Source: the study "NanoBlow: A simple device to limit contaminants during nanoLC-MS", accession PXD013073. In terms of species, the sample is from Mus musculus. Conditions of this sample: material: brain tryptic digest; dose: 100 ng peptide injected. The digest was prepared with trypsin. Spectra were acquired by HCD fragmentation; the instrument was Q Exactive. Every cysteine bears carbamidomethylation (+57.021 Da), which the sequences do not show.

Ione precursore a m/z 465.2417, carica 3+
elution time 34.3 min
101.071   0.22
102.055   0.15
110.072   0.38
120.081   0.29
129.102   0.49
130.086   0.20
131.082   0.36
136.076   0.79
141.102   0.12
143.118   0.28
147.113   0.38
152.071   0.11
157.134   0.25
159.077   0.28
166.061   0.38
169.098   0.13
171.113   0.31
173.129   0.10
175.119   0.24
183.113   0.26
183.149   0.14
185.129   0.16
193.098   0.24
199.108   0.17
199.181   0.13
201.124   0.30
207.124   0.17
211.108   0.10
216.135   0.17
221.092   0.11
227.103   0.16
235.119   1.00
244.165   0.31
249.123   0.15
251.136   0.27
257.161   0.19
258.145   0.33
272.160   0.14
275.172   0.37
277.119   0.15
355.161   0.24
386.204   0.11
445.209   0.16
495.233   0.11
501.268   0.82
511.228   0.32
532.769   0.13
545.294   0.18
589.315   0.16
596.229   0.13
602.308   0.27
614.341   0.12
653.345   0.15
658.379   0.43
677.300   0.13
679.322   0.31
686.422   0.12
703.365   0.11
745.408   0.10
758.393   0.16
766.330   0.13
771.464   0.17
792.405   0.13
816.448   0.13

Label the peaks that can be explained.
147.113 = y1+ | 275.172 = y2+ | 501.268 = y4+ | 251.136 = y4++ | 602.308 = y5+ | 511.228 = b4+ | 679.322 = b6+ | 792.405 = b7+ | 129.102 = y1-H2O+ | 130.086 = y1-NH3+ | 257.161 = y2-H2O+ | 258.145 = y2-NH3+ | 386.204 = y3-H2O+ | 355.161 = PEQ internal | 101.071 = Imm-Q | 102.055 = Imm-E | 136.076 = Imm-Y

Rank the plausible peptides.
SYPYPALTPEQK (0.99)
Another precursor seems to contribute: SAILEATPK (2+), giving 159.077 = b2+ | 244.165 = y2+ | 272.160 = b3+ | 545.294 = y5+ | 658.379 = y6+ | 771.464 = y7+